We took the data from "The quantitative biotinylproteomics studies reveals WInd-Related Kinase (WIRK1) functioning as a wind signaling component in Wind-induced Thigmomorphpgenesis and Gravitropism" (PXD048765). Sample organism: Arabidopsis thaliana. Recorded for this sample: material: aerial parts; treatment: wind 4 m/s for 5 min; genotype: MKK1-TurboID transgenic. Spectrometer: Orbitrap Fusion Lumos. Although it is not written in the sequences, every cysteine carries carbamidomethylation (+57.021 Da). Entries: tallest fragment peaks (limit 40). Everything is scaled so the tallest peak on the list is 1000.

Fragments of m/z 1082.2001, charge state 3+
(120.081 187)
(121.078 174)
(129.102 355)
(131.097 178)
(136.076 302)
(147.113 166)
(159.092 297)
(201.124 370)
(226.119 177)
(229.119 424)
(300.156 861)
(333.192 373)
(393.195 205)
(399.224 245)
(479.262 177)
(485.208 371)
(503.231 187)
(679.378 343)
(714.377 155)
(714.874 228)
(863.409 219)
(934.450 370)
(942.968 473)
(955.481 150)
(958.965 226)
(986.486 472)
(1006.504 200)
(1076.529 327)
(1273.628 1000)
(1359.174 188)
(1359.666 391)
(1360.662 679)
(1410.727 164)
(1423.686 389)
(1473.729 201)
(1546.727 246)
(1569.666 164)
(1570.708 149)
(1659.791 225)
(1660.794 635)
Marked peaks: nothing assigned
Top candidate: no peptide assigned